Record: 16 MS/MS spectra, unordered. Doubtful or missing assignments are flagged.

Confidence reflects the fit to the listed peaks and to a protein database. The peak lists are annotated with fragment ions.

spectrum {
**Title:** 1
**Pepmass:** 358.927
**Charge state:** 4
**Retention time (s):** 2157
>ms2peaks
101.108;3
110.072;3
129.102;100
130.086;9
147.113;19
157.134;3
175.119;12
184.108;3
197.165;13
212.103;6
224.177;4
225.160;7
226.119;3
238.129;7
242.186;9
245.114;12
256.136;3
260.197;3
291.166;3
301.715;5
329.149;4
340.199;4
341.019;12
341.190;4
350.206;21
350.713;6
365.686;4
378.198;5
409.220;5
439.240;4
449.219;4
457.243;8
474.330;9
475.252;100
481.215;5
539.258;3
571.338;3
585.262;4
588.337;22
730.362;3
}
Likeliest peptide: not identified

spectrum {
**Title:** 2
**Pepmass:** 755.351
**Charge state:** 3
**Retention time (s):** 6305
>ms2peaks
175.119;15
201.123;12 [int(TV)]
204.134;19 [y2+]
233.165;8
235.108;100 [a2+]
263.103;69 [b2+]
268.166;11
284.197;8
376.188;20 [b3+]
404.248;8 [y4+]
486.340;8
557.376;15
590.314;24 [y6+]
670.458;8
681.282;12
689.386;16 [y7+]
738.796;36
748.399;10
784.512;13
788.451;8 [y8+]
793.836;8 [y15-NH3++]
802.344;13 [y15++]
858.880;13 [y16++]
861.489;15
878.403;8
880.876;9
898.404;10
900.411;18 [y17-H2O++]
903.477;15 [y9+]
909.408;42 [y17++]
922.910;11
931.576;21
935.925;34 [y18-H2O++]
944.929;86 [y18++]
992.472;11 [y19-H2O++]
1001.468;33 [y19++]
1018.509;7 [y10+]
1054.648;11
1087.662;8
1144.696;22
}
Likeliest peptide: DFIATLEAEAFDDVVGETVGK plus a calcium ion in place of two protons (+37.947 Da), site not determined, 90%

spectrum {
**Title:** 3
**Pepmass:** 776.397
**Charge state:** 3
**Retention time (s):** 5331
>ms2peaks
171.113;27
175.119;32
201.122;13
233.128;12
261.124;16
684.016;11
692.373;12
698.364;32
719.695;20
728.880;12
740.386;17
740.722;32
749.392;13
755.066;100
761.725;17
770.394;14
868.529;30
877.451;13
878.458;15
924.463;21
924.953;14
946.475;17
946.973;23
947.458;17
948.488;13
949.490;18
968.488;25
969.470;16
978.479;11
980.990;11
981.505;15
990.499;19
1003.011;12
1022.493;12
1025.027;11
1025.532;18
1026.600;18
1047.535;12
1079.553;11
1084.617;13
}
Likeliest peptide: unidentified

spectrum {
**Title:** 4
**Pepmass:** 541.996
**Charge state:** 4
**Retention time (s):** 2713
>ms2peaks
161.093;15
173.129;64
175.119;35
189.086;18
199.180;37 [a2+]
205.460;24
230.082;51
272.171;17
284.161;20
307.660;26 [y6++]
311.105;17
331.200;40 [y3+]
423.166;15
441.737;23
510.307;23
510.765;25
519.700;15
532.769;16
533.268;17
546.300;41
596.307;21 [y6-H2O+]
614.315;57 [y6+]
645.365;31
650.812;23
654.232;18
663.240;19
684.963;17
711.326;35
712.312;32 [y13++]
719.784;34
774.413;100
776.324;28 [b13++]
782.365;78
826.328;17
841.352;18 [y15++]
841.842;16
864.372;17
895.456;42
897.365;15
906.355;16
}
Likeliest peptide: ILEQEEEEEQAGKPGEPSK and a calcium ion in place of two protons (+37.947 Da), position not fixed by the fragments, 40%

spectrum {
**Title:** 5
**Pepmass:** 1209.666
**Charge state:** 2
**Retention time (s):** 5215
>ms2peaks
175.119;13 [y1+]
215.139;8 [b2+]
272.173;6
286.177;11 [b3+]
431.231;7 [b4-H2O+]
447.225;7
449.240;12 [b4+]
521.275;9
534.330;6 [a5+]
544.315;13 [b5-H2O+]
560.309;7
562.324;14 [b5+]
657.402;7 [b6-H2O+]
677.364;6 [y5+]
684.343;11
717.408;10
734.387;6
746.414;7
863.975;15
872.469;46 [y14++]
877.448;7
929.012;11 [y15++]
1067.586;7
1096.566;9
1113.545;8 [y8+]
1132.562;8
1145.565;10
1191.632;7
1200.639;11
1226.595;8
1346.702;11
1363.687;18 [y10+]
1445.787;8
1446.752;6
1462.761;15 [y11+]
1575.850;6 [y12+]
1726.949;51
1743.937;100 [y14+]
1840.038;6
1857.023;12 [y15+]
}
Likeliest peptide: TLAYLLPAIVHINH(+57.02)QPYLER, 50% or TLAYLLPAIVHINHQPYLE(+57.02)R, 15%

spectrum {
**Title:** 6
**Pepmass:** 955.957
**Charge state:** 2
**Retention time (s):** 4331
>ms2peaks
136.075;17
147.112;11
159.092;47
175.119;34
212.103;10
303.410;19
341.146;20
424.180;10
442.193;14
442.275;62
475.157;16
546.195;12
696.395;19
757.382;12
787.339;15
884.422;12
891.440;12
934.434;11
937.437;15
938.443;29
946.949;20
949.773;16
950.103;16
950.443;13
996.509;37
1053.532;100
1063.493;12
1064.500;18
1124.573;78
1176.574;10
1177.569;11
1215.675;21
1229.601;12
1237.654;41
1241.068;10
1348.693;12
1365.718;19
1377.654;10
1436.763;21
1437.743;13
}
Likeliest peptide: none found

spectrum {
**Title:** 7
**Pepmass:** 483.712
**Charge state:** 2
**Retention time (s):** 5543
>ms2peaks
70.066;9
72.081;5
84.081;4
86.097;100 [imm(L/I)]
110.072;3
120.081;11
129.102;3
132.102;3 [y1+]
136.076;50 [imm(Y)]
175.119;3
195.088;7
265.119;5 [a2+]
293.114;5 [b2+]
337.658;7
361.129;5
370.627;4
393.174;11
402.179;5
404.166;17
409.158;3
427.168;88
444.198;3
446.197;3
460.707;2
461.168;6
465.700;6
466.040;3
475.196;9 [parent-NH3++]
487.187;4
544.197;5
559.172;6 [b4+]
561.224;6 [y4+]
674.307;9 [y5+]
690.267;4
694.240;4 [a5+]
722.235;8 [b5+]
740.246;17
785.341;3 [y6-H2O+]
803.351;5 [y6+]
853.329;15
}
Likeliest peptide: YELDYIL and a calcium ion in place of two protons (+37.947 Da), position not fixed by the fragments, 75%

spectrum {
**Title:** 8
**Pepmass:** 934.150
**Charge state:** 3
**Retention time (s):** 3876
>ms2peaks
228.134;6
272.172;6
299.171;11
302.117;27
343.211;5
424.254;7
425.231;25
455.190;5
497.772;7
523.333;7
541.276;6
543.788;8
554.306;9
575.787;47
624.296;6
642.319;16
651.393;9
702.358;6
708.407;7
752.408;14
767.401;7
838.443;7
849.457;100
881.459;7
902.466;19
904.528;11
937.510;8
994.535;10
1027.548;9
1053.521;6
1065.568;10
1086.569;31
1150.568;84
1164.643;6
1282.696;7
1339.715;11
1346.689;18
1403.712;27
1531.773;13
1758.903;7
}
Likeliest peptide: unidentified

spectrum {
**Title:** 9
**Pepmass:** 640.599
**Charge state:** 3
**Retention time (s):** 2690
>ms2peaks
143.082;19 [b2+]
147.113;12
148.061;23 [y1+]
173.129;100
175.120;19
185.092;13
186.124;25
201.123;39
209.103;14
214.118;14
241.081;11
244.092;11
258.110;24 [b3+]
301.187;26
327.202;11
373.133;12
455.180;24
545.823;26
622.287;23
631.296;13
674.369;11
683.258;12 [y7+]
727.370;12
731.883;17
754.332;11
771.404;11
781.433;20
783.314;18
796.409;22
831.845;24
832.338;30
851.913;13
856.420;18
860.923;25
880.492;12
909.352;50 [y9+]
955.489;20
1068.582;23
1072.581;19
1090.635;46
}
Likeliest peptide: AADPPAENSSAPEAEQGGAE, carrying a sodium ion in place of a proton (+21.982 Da) at an undetermined site, 40%

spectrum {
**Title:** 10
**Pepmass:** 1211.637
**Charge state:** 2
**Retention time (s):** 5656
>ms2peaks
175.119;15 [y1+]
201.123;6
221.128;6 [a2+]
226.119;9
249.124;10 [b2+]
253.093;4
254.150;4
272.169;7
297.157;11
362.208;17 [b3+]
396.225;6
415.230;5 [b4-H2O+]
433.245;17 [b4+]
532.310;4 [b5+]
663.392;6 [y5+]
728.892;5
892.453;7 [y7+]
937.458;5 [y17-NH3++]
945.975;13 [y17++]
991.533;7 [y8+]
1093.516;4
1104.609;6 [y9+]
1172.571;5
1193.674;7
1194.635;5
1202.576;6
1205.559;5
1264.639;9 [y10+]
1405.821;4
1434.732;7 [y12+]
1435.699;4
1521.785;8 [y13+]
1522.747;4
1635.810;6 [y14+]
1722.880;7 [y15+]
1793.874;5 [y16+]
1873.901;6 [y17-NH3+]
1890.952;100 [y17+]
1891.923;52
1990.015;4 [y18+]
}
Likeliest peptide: TFIAVPASNSGLC(+57.02)IVNDELFVR, 99%

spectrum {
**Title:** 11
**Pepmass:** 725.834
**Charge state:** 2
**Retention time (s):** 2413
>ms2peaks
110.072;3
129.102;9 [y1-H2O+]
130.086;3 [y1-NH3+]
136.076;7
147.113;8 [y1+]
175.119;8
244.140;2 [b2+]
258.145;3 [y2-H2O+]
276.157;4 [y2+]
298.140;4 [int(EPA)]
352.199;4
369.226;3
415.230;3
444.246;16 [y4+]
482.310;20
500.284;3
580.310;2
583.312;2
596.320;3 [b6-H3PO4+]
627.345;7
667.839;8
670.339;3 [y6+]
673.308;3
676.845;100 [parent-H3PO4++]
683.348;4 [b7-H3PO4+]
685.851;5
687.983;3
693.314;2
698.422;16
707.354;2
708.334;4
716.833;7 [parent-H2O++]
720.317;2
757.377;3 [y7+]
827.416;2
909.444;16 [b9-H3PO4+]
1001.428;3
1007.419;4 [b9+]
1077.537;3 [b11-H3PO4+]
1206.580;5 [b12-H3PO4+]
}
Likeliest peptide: RSPSVS(+79.97)SPEPAEK, 55% or RSPS(+79.97)VSSPEPAEK, 25% or RSPSVSS(+79.97)PEPAEK, 10%

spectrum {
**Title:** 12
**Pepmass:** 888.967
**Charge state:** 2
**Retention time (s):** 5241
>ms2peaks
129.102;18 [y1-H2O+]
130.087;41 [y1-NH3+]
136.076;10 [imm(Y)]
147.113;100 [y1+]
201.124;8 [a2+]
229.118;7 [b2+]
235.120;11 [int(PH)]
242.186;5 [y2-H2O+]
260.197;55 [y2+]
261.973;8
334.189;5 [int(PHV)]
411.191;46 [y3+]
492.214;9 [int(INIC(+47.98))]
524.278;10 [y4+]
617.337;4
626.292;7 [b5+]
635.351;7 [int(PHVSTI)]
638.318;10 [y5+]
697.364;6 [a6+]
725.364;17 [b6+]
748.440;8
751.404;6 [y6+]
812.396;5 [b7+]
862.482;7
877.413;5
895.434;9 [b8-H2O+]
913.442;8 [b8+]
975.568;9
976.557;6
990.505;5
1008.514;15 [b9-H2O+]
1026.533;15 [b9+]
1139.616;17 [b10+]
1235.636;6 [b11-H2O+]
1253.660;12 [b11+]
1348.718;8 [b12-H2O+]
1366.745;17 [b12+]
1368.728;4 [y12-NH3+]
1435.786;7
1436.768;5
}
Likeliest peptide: EVYPHVSTIINIC(+47.98)LK, 90%

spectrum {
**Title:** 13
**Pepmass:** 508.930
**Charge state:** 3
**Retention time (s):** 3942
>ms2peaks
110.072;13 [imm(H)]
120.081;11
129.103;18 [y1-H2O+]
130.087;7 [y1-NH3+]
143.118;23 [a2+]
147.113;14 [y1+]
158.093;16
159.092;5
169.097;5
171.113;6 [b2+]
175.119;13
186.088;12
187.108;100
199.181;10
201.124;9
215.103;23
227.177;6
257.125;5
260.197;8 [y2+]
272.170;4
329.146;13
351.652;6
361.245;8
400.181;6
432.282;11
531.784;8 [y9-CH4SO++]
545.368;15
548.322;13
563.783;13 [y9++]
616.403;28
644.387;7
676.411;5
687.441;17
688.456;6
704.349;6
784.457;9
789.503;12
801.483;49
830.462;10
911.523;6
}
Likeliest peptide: AVDIPH(+57.02)M(+15.99)DIEALK, 25% or AVDIPHM(+15.99)DIE(+57.02)ALK, 10% or AVDIPHM(+15.99)D(+57.02)IEALK, 5%

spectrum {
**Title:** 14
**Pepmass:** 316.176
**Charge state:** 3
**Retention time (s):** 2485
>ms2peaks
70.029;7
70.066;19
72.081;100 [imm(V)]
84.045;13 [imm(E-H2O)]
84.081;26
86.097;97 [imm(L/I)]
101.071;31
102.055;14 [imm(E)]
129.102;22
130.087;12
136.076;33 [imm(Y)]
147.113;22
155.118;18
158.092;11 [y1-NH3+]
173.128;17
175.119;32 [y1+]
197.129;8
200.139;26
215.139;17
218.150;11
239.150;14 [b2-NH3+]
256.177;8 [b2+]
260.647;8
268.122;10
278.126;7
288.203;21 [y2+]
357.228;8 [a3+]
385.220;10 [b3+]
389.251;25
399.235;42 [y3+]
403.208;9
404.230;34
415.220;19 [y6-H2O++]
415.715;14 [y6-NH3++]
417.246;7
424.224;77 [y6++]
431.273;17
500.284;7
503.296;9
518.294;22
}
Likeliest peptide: VREYE(-18.01)LR, 50% or VRE(-18.01)YELR, 30%

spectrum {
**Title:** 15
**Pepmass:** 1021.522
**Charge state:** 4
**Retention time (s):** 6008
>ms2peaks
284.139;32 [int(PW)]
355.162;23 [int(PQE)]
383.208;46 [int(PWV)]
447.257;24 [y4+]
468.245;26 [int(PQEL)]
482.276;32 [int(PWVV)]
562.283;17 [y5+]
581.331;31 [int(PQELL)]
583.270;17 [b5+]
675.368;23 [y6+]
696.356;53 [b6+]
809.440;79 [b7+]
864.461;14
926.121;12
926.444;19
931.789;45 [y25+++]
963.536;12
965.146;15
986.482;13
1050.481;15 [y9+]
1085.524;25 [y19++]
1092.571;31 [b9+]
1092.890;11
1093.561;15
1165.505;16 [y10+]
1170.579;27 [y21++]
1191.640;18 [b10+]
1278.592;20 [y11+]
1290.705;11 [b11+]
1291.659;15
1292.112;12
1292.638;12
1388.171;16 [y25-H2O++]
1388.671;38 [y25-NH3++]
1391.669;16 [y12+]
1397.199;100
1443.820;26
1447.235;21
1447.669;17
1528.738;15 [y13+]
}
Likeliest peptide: LDPQELLPWVVPNNQGIAQEEALHLIDEMDLN(+0.98)GDKK, 90%

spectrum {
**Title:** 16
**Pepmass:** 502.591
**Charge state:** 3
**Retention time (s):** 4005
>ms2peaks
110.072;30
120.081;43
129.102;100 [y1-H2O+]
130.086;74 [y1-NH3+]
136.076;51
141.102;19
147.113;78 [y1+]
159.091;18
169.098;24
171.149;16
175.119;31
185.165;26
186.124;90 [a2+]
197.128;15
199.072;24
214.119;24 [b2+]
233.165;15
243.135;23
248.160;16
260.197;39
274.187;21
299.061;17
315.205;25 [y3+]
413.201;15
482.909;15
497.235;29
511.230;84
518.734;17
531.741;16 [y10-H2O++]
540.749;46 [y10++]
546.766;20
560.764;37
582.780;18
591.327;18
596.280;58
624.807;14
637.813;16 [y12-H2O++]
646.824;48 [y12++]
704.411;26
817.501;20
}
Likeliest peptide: NVVLPTETEVAPAK, carrying a calcium ion in place of two protons (+37.947 Da) at an undetermined site, 40%

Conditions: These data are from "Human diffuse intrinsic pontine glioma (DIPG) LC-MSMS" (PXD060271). The biological material was derived from Homo sapiens. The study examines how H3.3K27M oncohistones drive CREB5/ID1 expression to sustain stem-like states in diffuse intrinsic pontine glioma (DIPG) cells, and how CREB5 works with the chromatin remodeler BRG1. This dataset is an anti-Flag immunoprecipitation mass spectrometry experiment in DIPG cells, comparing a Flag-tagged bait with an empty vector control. Cleavage enzyme: trypsin. Data were collected with HCD fragmentation on Q Exactive HF.